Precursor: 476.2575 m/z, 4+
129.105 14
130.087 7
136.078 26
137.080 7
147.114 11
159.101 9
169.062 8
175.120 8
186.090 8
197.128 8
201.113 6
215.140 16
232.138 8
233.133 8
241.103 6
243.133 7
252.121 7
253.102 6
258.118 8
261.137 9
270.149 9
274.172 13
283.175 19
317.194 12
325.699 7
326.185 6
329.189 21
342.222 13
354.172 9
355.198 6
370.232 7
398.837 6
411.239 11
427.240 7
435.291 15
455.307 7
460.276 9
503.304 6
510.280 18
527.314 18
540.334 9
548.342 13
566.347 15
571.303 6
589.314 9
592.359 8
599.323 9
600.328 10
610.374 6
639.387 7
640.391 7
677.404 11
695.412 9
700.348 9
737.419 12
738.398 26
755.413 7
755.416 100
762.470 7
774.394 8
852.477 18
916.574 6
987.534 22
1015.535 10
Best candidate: RVRDLDPYIGQELEAK 99%
Modified residues: none; Formula: C83H136N24O27; Calculated monoisotopic mass: 1901.0007 Da; Matched intensity: 43%; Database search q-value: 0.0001; Protein match: Small ribosomal subunit protein bS1 (Cgl1359, Q8NQR5); Location: 155-170; Protein's organism: Corynebacterium glutamicum; Precursor neutral mass: 1901.001 Da; Residues whose order the peaks leave open: R1-D4, G10-Q11, L13-A15
Matched peaks: 130.087 [y1-17], 136.078 [imm(Y)], 137.080 [imm(Y) M+1], 147.114 [y1], 460.276 [y4], 510.280 [b4-17], 527.314 [b4], 571.303 [y5-18], 589.314 [y5], 640.391 [b5], 700.348 [y6-17], 737.419 [b6-18], 738.398 [b6-17], 755.416 [b6], 774.394 [y7], 852.477 [b7], 987.534 [a8], 1015.535 [b8]

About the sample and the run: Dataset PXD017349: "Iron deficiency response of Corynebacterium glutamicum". Species sampled: Corynebacterium glutamicum ATCC 13032. Recorded for this sample: strain: ATCC 13032; genotype: wild type; material: cells; medium: glucose minimal medium; time: late exponential phase; treatment: regular iron; dose: 36 µM iron. The enzyme used for digestion was trypsin. Instrument used: TripleTOF 6600.